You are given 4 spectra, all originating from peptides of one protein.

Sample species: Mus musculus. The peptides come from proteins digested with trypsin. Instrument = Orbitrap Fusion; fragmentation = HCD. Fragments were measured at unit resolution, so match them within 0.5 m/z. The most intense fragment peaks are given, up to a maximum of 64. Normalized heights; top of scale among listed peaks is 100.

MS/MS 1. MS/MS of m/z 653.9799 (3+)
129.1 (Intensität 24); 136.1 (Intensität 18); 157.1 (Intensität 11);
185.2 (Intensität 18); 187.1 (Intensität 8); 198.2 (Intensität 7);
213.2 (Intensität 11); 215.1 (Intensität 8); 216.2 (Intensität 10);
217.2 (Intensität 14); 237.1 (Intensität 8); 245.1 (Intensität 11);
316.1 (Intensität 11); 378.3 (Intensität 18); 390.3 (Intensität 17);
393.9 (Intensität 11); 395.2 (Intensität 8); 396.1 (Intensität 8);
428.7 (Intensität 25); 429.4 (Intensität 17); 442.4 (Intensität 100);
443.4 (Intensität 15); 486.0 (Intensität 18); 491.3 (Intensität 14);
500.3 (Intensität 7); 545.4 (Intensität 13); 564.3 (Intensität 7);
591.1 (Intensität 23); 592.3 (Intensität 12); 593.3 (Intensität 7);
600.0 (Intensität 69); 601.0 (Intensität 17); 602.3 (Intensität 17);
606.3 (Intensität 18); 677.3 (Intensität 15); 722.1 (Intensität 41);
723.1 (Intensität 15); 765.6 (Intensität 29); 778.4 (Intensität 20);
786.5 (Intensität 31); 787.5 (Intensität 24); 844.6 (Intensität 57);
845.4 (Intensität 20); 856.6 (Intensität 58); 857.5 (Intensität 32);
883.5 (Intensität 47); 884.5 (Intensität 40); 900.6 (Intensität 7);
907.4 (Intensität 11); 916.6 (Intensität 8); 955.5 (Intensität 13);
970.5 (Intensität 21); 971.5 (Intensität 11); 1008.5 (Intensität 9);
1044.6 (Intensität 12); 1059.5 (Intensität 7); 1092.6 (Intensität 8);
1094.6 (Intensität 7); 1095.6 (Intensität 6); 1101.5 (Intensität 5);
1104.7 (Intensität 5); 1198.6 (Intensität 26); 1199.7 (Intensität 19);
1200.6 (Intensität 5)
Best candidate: GSQGTSPFPMSPPSPDSRK [0.99]
Explained peaks: y1-H2O at 129.1 | a3 at 245.1 | y3 at 390.3 | y7++ at 393.9 | y8++ at 442.4 | y9++ at 486.0 | b6-H2O at 500.3 | y11++ at 600.0 | y5 at 602.3 | y17+++ at 606.3 | y13++ at 722.1 | y14++ at 765.6 | y7 at 786.5 | y16++ at 844.6 | y8 at 883.5 | b18++ at 907.4 | y9 at 970.5 | y9 M+1 at 971.5 | b11-H2O at 1059.5 | y10 at 1101.5 | y11 at 1198.6 | y11 M+1 at 1199.7

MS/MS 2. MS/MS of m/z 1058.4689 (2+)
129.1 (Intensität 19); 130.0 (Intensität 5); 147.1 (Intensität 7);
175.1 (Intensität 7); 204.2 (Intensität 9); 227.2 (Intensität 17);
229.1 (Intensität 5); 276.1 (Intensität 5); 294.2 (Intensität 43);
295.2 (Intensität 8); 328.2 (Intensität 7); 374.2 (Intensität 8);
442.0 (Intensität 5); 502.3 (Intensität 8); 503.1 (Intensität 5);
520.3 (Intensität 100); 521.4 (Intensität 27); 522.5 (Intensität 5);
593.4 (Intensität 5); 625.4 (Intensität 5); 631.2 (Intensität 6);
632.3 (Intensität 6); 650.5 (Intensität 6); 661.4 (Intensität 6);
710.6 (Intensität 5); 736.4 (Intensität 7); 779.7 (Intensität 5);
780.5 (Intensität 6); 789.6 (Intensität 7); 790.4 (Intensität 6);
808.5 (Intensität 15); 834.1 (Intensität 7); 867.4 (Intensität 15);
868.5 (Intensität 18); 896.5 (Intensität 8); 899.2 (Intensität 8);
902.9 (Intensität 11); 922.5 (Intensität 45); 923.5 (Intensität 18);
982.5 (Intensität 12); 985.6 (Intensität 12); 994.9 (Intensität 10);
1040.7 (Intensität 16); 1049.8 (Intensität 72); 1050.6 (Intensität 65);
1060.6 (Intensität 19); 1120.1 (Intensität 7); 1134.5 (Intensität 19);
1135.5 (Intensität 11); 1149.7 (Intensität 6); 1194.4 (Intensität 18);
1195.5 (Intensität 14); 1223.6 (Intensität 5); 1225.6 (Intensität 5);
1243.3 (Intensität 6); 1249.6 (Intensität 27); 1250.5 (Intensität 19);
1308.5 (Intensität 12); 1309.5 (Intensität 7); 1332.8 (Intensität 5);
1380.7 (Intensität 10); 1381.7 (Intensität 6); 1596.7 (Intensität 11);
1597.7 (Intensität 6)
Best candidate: RSQSTTFNPDDMSEPEFK [0.99]
Explained peaks: y1-H2O or a1 at 129.1 | y1 at 147.1 | b2-NH3 at 227.2 | y2-H2O at 276.1 | y2 at 294.2 | y4-H2O at 502.3 | y4 at 520.3 | y4 M+1 at 521.4 | b11++ at 625.4 | b6 at 661.4 | y6 at 736.4 | a7 at 780.5 | b7 at 808.5 | y7 at 867.4 | b16-H2O++ at 902.9 | b8 at 922.5 | b8 M+1 at 923.5 | y8 at 982.5 | b17++ at 985.6 | parent-H2O++ at 1049.8 | b10 at 1134.5 | b10 M+1 at 1135.5 | y10 at 1194.4 | y10 M+1 at 1195.5 | b11 at 1249.6 | b11 M+1 at 1250.5 | y11 at 1308.5 | y11 M+1 at 1309.5 | b12 at 1380.7 | b12 M+1 at 1381.7 | b14 at 1596.7 | b14 M+1 at 1597.7

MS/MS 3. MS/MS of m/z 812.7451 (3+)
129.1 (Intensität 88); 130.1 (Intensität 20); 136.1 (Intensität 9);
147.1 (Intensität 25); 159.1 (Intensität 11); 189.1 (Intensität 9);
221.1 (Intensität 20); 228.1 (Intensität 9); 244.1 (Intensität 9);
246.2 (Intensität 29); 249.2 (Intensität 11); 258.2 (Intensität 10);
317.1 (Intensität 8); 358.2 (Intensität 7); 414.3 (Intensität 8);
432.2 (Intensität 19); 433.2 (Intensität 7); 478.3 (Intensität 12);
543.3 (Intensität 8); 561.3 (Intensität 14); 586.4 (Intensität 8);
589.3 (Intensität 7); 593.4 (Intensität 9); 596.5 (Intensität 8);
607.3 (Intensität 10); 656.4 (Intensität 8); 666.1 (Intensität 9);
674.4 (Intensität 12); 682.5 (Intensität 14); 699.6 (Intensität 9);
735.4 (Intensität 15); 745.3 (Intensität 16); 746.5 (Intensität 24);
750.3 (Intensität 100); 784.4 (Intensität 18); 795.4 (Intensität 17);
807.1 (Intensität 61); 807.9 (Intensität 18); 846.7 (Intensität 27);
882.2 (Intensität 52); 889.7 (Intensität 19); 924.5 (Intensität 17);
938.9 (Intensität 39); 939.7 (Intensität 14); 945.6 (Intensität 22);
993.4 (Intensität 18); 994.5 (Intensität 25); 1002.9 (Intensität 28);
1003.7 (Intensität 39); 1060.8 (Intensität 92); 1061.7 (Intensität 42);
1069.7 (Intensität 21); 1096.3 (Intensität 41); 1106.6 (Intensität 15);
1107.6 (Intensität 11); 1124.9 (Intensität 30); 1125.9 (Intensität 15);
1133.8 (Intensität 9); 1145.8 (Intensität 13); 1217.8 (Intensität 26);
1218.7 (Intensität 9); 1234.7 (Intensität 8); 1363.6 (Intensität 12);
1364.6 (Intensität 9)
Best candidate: STKDELASLKEQLEEKECEVK [0.99]
Explained peaks: y1-H2O at 129.1 | y1 at 147.1 | b3++ at 159.1 | b2 at 189.1 | y2-H2O at 228.1 | y2 at 246.2 | b3 at 317.1 | y3-NH3 at 358.2 | b4-H2O at 414.3 | b4 at 432.2 | b4 M+1 at 433.2 | y4 at 478.3 | b5-H2O at 543.3 | b5 at 561.3 | y5-H2O at 589.3 | y5 at 607.3 | b6-H2O at 656.4 | b12++ at 666.1 | b6 at 674.4 | y11++ at 682.5 | y6 at 735.4 | b7 at 745.3 | y12++ at 746.5 | y19+++ at 750.3 | parent-H2O+++ at 807.1 | y14++ at 846.7 | y15++ at 882.2 | y16++ at 938.9 | b9 at 945.6 | y8 at 993.4 | y17++ at 1002.9 | y18++ at 1060.8 | b19++ at 1096.3 | y9 at 1106.6 | y9 M+1 at 1107.6 | y19++ at 1124.9 | b20++ at 1145.8 | y10 at 1234.7 | y11 at 1363.6 | y11 M+1 at 1364.6

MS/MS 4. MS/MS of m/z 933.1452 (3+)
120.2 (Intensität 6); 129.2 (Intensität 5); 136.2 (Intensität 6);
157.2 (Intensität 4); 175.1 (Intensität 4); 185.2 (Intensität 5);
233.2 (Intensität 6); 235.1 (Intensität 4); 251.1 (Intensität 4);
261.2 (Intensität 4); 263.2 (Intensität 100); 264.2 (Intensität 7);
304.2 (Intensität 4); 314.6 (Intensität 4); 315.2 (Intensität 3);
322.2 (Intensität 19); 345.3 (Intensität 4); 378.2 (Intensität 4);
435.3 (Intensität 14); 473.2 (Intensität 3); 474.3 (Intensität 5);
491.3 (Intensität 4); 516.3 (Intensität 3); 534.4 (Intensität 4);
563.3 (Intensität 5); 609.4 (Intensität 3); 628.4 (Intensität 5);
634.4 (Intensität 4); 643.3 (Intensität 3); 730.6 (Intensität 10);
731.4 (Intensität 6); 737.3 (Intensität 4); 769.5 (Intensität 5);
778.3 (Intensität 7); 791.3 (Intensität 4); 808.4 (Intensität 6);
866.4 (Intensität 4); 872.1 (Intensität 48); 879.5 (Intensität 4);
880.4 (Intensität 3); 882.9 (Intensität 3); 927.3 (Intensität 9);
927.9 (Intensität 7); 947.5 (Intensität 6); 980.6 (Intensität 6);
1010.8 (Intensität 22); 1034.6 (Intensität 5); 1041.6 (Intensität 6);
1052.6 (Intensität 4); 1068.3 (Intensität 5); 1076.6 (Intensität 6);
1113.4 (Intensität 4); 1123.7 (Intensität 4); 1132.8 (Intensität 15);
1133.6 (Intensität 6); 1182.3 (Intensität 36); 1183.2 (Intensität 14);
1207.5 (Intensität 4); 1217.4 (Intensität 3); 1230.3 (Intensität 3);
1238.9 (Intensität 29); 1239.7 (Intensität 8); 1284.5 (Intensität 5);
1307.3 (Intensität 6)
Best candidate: ALHLVEDLRGLLEMMETDEKEGLR [0.99]
Explained peaks: y1 at 175.1 | b2 at 185.2 | b3-H2O at 304.2 | b3 at 322.2 | y3 at 345.3 | b4 at 435.3 | y4 at 474.3 | b5-H2O at 516.3 | b5 at 534.4 | b11++ at 609.4 | b13++ at 730.6 | b7 at 778.3 | y22+++ at 872.1 | parent-H2O+++ at 927.3 | y8 at 947.5 | y17++ at 1010.8 | y18++ at 1068.3 | y19++ at 1132.8 | y20++ at 1182.3 | y10 at 1207.5 | y21++ at 1238.9 | y22++ at 1307.3

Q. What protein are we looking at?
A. Liprin-beta-1 (Ppfibp1, Q8C8U0).

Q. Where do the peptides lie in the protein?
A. ALHLVEDLRGLLEMMETDEKEGLR (48-71), STKDELASLKEQLEEKECEVK (230-250), GSQGTSPFPMSPPSPDSRK (525-543), RSQSTTFNPDDMSEPEFK (557-574).

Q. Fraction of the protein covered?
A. Residue count: 82 covered of 969 total (8%).